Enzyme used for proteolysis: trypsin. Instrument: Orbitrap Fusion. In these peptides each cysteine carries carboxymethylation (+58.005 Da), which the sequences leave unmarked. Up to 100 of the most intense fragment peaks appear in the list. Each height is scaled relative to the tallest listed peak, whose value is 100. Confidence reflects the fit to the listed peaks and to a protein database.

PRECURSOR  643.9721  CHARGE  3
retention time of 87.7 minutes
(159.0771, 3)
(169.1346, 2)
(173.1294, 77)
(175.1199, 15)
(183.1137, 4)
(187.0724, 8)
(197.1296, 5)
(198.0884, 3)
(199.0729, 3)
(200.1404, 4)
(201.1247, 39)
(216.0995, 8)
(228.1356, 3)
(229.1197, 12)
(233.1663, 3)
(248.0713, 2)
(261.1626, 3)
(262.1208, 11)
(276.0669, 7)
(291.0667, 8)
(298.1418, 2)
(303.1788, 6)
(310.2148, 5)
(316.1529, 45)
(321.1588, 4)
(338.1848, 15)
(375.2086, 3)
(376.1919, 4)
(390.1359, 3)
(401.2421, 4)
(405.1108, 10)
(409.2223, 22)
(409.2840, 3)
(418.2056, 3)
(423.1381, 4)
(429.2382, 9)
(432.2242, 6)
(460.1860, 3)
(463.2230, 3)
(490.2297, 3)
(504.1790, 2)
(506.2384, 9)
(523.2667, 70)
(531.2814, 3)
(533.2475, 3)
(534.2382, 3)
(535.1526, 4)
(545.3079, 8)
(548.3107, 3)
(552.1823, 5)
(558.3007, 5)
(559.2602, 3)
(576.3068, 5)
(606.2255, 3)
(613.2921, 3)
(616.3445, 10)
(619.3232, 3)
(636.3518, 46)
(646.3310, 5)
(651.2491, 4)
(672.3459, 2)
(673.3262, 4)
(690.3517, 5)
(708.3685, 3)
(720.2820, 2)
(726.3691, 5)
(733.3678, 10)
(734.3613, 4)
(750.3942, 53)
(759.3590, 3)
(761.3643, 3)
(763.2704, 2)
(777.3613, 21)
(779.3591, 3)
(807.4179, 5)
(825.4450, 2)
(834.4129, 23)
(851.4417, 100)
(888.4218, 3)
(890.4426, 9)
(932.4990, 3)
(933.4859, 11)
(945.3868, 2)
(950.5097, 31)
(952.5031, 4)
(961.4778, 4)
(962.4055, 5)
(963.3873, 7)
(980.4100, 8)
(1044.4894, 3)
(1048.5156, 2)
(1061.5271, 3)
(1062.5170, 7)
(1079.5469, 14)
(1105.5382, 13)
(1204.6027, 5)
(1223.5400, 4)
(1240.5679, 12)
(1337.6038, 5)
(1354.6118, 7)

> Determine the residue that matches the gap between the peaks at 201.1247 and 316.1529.
The gap comes to 115.0282. The residue that fits is aspartate (D), residue mass 115.0269.

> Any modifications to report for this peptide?
No modification to report.

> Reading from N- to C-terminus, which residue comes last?
R (arginine).

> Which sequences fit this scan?
SLDLFNCEVTNLNAYR
ID confidence: firm
Alternatives: none in contention

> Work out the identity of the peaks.
a2 173.13
y1 175.12
b2-H2O 183.11
internal-TN-H2O 198.09
internal-NL-CO 200.14
b2 201.12
internal-TN 216.10
internal-NL 228.14
internal-LD 229.12
internal-LF-CO 233.17
internal-NC-CO 248.07
internal-LF 261.16
internal-FN 262.12
internal-NC 276.07
internal-CE 291.07
b3-H2O 298.14
b3 316.15
y2-NH3 321.16
y2 338.18
internal-DLF 376.19
internal-CEV 390.14
a4 401.24
internal-NCE 405.11
y3 409.22
internal-FNC 423.14
b4 429.24
internal-DLFN 490.23
internal-NCEV 504.18
y4-NH3 506.24
y4 523.27
y9-H2O++ 531.28
a5 548.31
internal-FNCE 552.18
b5-H2O 558.30
b5 576.31
y5-NH3 619.32
y5 636.35
b6-H2O 672.35
b6-NH3 673.33
b6 690.35
y6-NH3 733.37
y6 750.39
y7-NH3 834.41
y7 851.44
y8-H2O 932.50
y8-NH3 933.49
y8 950.51
b8-H2O 962.41
b8-NH3 963.39
b8 980.41
y9 1079.55
y10-NH3 1223.54
y10 1240.57
y11 1354.61
Probable second peptide in the scan: GEETPVIVGSALCALEQR, 3+, precursor 643.99. Ions: b2 187.07, y2 303.18, y3 432.22, y4 545.31, y5 616.34, b7 726.37, y6 777.36, b8 825.45, y7 890.44, y8 961.48, y9 1048.52, y10 1105.54, y11 1204.60